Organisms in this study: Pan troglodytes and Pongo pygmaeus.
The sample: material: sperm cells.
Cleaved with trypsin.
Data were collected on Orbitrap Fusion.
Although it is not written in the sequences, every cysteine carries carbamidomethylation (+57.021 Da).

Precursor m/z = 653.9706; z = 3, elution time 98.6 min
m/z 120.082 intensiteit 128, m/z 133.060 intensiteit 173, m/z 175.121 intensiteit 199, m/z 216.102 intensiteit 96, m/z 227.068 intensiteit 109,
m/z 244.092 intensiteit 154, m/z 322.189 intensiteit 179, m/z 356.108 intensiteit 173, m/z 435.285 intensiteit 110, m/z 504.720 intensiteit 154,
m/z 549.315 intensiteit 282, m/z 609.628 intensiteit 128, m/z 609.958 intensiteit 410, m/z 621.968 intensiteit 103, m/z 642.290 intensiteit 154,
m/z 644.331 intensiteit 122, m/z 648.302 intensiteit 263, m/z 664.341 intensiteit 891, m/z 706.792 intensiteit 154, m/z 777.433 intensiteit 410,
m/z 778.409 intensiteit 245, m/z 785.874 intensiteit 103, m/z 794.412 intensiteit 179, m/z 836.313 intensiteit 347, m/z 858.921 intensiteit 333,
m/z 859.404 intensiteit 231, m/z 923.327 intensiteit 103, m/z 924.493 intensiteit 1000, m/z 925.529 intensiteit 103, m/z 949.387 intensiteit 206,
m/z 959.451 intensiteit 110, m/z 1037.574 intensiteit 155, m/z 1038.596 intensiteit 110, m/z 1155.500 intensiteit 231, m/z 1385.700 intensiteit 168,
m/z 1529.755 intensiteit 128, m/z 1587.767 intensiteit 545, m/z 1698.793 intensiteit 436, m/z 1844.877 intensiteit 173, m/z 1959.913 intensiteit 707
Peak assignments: y7 = 924.493; y5 = 664.341; p = 1959.913; y13 = 1587.767; y14-H2O = 1698.793; y6 = 777.433; y14++ = 858.921; y4 = 549.315; p-NH3+++ = 648.302; y1 = 175.121; y2 = 322.189; y13++ = 794.412; b3-NH3 = 356.108; y15 = 1844.877; y11-NH3 = 1385.700; y8 = 1037.574; b2 = 244.092; immonium F = 120.082; b2-NH3 = 227.068; y13-NH3++ = 785.874
Proposed peptide: DQEGQDVLLFIDNIFR + a potassium ion in place of a proton (+37.956 Da) (site open) (prob. 90%)
Observed mass: 1958.890 Da